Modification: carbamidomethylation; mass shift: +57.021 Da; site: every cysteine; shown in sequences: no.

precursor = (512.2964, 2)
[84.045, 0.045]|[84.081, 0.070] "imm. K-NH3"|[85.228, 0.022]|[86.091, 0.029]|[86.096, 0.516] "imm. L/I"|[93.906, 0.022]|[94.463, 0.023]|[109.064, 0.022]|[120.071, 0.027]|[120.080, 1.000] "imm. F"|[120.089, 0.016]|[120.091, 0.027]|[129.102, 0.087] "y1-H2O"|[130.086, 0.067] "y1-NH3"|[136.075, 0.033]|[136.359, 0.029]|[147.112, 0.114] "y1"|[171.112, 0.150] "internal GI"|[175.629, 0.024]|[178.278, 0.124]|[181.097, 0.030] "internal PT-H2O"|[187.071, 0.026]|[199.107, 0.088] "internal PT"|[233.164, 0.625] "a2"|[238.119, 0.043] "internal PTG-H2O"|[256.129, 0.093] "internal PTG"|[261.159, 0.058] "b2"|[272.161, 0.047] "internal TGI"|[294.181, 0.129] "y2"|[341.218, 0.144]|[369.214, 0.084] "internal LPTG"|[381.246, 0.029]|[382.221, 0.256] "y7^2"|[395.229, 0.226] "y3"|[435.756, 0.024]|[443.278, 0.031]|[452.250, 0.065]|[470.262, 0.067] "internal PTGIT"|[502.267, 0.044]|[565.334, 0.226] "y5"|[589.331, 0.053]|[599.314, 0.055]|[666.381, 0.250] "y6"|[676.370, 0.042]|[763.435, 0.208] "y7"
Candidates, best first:
- FLPTGITFK - 0.99
Mods: none
Chemical formula: C51H78N10O12
Theoretical neutral mass: 1022.5801 Da
Precursor error: -1.8 ppm
Matched intensity: 82%
Protein: Junctional adhesion molecule A (F11R, Q9Y624)
Order not fixed by the main ion series: F1-L2, G5-I6

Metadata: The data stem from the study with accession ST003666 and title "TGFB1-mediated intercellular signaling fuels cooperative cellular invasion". The material is from Homo sapiens. Conditioned media from leader and follower cultures; label-free LC-MS/MS proteomics on Orbitrap Fusion Lumos, searched against human UniProtKB/Swiss-Prot. Sample conditions: material: conditioned medium; strain: leader subpopulation. Digest: trypsin. Mass spectrometer: Thermo Orbitrap Fusion Lumos Tribrid. Fragmentation method: HCD.